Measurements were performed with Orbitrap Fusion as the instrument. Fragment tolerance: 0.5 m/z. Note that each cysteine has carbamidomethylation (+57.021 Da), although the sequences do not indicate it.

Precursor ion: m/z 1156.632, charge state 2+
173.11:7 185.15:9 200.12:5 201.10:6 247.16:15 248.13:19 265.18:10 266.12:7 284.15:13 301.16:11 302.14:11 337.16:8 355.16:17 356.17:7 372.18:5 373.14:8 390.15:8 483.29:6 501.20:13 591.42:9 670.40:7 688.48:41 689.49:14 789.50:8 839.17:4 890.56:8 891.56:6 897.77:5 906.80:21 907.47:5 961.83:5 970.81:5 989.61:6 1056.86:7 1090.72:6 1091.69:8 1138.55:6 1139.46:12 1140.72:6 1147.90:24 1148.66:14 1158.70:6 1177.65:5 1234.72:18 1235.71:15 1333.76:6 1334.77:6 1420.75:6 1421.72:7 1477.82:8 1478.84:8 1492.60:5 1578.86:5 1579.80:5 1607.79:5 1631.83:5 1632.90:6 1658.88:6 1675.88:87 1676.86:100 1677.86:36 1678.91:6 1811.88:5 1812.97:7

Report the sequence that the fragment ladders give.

The precursor appears at m/z 1156.632 with charge 2+; its neutral mass is 2311.249 Da.

Here is the y series, read from the C-terminus and starting from water plus a proton (19.018):
y? 185.15: +166.13 = a gap of unknown composition
y? 591.42: +406.27 = a gap of unknown composition
y? 688.48: +97.06 = P
y? 789.50: +101.02 = T
y? 890.56: +101.06 = T
y? 989.61: +99.05 = V
y? 1090.72: +101.11 = T
y? 1177.65: +86.93 = S
y? 1234.72: +57.07 = G
y? 1333.76: +99.04 = V
y? 1420.75: +86.99 = S
y? 1477.82: +57.07 = G
y? 1578.86: +101.04 = T
y? 1675.88: +97.02 = P
The last y ion falls 636.38 short of MH+, which corresponds to a gap of unknown composition

In the b series, reading runs from the N-terminus and begins at a proton (1.007):
b2 201.10: +200.09 = a gap (could be A + E, or L/I + S, or T + V, in either order)
b3 302.14: +101.04 = T
b4 373.14: +71.00 = A
b5 501.20: +128.06 = K/Q

Across the two ladders, b 501.20 to the complement of y 1675.88: 136.18 = a gap of unknown composition

What the steps support is <200.09>TA(K/Q)<136.18>PTGSVGSTVTTP<406.27><166.13>; they leave the rest open.

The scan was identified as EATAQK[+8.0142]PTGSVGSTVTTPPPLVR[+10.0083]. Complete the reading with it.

The gap of 200.09 is EA, calculated 200.080.
The gap of 136.18 is K[+8.0142], calculated 136.109.
The gap of 406.27 is PPLV, calculated 406.258.
The gap of 166.13 is R[+10.0083], calculated 166.109.
Calculated mass 2311.250 Da; observed 2311.249 Da.

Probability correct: 99%
What each peak is:
185.15  y1
591.42  y5
688.48  y6
789.50  y7
890.56  y8
989.61  y9
1090.72  y10
1177.65  y11
1234.72  y12
1333.76  y13
1420.75  y14
1477.82  y15
1578.86  y16
1675.88  y17
906.80  y18²⁺
201.10  b2
302.14  b3
373.14  b4
501.20  b5
670.40  y6-H2O
1658.88  y17-NH3
355.16  b4-H2O
483.29  b5-H2O
1607.79  b17-NH3
173.11  a2
284.15  b3-H2O or y2
1147.90  prec-H2O²⁺
689.49  y6 iso1
891.56  y8 iso1
1235.71  y12 iso1
1478.84  y15 iso1
1579.80  y16 iso1
1676.86  y17 iso1